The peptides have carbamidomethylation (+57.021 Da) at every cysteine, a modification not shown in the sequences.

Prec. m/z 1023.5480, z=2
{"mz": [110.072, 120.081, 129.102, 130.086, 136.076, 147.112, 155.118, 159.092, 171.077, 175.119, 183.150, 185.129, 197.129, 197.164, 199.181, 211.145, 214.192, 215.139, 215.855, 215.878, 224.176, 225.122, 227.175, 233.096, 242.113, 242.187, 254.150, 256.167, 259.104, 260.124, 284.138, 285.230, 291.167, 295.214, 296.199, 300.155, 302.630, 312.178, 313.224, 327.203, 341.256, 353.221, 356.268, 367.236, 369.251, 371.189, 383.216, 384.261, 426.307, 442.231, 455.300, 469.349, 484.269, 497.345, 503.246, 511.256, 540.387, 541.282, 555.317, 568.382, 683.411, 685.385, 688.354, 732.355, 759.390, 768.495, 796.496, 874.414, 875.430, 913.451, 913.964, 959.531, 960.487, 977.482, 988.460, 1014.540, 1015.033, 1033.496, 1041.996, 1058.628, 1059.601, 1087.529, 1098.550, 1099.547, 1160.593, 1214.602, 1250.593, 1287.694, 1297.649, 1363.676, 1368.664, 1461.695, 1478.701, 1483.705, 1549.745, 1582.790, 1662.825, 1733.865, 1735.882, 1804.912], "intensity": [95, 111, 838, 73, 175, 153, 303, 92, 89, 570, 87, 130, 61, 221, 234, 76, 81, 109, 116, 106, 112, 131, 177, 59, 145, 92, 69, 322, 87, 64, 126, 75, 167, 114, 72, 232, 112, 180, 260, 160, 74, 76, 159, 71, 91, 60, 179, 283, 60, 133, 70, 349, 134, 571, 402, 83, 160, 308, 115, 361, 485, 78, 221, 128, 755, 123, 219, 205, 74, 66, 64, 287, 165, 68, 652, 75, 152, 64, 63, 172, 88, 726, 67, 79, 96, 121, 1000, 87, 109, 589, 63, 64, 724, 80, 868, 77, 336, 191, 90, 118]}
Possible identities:
1. KLAALADLYVNDAFGTAHR [0.99]
Molecular formula: C92H144N26O27
Calculated mass: 2045.0694 Da
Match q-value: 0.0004
From protein: Phosphoglycerate kinase (LOC100831948, I1HI25)
Measured neutral mass: 2045.081 Da
Residues the ladder does not order: K1-L2, G15-T16
Peaks accounted for: y11 (1250.593); y14 (1549.745); y7 (759.390); y10 (1087.529); y13 (1478.701); y9 (988.460); y12 (1363.676); b5 (497.345); y1 (175.119); b7 (683.411); b6 (568.382); a5 (469.349); y15 (1662.825); internal-LAA (256.167); y5 (541.282); b4 (384.261); b3 (313.224); internal-LAD (300.155); y6 (688.354); b8 (796.496); y8 (874.414); y16 (1733.865); y2 (312.178); y3 (383.216); Y immonium (136.076); b10 (1058.628); internal-AALA (327.203); a6 (540.387); a4 (356.268); precursor-NH3^2 (1015.033); internal-LA (185.129); a8 (768.495); y17 (1804.912); b3-H2O (295.214); b2-H2O (224.176); F immonium (120.081); H immonium (110.072); b2 (242.187); internal-LAAL (369.251); b12 (1287.694); a2 (214.192); a3 (285.230); precursor-H2O^2 (1014.540); b3-NH3 (296.199); b4-NH3 (367.236)

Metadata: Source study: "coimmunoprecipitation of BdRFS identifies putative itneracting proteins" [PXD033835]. The biological material was derived from Brachypodium distachyon. Experimental condition: material: leaf; health: healthy; extract: co-immunoprecipitation eluate, in-gel trypsin digest. The digestion used trypsin. Fragmentation was carried out by HCD, with Q Exactive HF as the instrument.